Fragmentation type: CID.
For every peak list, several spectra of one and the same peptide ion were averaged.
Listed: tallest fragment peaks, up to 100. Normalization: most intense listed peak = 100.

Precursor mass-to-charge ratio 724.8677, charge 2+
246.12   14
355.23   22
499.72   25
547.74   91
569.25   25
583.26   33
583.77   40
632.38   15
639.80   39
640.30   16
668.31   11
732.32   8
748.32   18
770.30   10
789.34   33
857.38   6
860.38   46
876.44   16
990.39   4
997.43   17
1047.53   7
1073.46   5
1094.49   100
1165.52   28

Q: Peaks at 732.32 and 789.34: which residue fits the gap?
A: That is a gap of 57.02, so it matches glycine (G) (residue mass 57.02).

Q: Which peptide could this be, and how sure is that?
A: AVIAPHAGYSYSGR
Estimated probability: 99%
Alternative assignments: none close

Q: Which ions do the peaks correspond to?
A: 355.23: b4 | 547.74: y10^2 | 569.25: y5 | 583.26: y11^2 | 583.77: y11^2 M+1 | 639.80: y12^2 | 640.30: y12^2 M+1 | 732.32: y6 | 789.34: y7 | 860.38: y8 | 997.43: y9 | 1094.49: y10 | 1165.52: y11

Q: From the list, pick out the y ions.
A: y5, y6, y7, y8, y9, y10, y11 and y12.

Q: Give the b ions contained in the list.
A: b4.

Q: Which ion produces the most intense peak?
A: Peak at m/z 1094.49, assigned y10: the last 10 residues (PHAGYSYSGR), charge 1+.